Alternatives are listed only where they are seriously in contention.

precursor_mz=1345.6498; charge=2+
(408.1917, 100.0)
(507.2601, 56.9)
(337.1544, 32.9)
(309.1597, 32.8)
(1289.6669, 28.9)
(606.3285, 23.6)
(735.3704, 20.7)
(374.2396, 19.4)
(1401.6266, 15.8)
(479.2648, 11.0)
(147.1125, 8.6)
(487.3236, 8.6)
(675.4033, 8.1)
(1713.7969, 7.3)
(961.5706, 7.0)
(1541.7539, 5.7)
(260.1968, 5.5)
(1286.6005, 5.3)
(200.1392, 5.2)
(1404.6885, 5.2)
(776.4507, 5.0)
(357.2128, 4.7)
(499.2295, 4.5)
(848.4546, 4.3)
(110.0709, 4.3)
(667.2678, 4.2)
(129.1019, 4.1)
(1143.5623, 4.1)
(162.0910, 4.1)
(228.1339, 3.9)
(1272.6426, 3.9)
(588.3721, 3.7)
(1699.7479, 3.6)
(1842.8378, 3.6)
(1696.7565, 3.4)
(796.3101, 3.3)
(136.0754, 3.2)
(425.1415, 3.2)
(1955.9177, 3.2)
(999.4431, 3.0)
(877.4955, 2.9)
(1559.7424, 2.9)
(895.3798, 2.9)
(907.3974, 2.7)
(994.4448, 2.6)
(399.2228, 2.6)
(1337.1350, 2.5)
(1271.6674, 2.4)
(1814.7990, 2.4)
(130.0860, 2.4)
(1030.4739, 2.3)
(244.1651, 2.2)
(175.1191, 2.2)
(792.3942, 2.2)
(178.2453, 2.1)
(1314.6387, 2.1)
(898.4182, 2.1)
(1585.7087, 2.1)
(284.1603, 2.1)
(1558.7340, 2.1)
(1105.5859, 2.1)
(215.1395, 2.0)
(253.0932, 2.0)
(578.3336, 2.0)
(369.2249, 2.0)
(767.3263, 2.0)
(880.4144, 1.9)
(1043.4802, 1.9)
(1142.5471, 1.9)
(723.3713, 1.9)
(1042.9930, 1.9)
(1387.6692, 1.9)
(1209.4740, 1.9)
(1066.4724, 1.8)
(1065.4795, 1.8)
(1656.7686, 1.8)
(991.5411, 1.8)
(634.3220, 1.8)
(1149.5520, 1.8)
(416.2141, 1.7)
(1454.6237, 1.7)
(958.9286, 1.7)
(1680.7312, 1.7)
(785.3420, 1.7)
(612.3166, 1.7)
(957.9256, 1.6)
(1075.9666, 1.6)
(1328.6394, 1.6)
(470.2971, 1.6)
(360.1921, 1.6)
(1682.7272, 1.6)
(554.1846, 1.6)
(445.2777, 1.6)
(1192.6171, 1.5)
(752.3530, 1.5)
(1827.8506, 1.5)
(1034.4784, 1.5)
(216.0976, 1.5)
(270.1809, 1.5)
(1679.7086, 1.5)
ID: (+26)-FYAVVELEGDHDPSNNTTSTINIK [90%]
Modifications: an acetaldehyde adduct on the N-terminus
Monoisotopic mass: 2689.2871 Da
Precursor error: -0.8 ppm
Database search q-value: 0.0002
Neutral mass: 2689.285 Da
Fragment annotation: 110.07 (imm. H) | 129.10 (y1-H2O) | 130.09 (y1-NH3) | 136.08 (imm. Y) | 147.11 (y1) | 200.14 (IN-CO internal) | 215.14 (TI internal) | 216.10 (NT internal) | 228.13 (IN internal) | 253.09 (DH internal) | 260.20 (y2) | 270.18 (AVV internal) | 309.16 (a2) | 337.15 (b2) | 357.21 (y3-NH3) | 374.24 (y3) | 399.22 (AVVE internal) | 408.19 (b3) | 416.21 (STIN internal) | 425.14 (GDHD internal) | 470.30 (y4-NH3) | 479.26 (a4) | 487.32 (y4) | 507.26 (b4) | 578.33 (a5) | 588.37 (y5) | 606.33 (b5) | 675.40 (y6) | 735.37 (b6) | 776.45 (y7) | 848.45 (b7) | 877.50 (y8) | 907.40 (b16++) | 957.93 (b17++) | 991.54 (y9) | 999.44 (b18-H2O++) | 1034.48 (y19-NH3++) | 1042.99 (y19++) | 1105.59 (y10) | 1149.55 (b10) | 1192.62 (y11) | 1271.67 (y12-H2O) | 1272.64 (y12-NH3) | 1286.60 (b11) | 1289.67 (y12) | 1337.14 (precursor-NH3++) | 1387.67 (y13-NH3) | 1401.63 (b12) | 1404.69 (y13) | 1541.75 (y14) | 1585.71 (b14) | 1656.77 (y15) | 1682.73 (b15-NH3) | 1699.75 (b15) | 1713.80 (y16) | 1842.84 (y17) | 1955.92 (y18)

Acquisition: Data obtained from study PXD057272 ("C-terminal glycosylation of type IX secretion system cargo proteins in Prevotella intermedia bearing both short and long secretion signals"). This one is from Prevotella intermedia ATCC 25611 = DSM 20706. The sample: strain: ATCC 25611; medium: brain-heart infusion and tryptic soy broth with hemin, vitamin K and cysteine; time: 24 h growth. Enzyme: trypsin. MS used: Orbitrap Fusion Lumos.